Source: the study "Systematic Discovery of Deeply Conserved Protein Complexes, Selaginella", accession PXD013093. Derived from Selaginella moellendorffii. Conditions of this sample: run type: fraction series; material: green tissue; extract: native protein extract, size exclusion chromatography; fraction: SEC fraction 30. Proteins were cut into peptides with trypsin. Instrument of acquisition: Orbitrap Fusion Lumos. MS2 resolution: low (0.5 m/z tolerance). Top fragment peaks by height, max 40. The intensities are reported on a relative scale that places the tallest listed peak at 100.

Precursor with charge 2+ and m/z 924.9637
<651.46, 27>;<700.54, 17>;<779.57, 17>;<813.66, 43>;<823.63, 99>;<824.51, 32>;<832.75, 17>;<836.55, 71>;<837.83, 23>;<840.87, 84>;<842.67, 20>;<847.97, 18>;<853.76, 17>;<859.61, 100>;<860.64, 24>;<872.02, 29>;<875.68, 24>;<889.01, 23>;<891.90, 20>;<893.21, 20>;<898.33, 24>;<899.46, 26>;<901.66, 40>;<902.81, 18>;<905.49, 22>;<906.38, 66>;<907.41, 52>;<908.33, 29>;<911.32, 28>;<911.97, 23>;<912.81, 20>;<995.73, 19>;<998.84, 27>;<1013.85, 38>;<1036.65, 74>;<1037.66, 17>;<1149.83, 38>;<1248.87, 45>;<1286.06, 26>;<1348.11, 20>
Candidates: {"GESLDVVILSGQSNM[+15.9949]AGR": 0.75}
Peak annotations: y6+ = 651.46; b7+ = 700.54; y7+ = 779.57; b8+ = 813.66; y8+ = 836.55; b10-H2O+ = 995.73; b10+ = 1013.85; y10+ = 1036.65; y10+ iso1 = 1037.66; y11+ = 1149.83; y12+ = 1248.87